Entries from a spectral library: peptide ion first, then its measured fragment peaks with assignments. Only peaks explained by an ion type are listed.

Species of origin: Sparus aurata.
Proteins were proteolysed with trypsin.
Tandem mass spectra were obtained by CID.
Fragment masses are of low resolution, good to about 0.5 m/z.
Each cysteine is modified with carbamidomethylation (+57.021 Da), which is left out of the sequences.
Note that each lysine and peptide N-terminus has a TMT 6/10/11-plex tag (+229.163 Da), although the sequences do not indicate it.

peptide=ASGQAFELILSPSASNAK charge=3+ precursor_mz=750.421
376.3	12	y1
452.3	13	y7(2+)
573.8	25	b9(2+)
630.2	53	b10(2+)
648.4	6	y4
673.9	100	b11(2+)
719.6	2	y5
792.4	15	b14-H2O(2+)
845.0	7	b15(2+)
885.6	4	y7-H2O
886.4	3	y7-H2O+i
902.9	12	y15(2+)
903.6	30	y7
904.6	7	y7+i
937.8	22	b17(2+)
972.7	2	y8-H2O
990.7	14	y8
991.6	3	y8+i
1259.8	6	b10
Assignment confidence: firm, 99%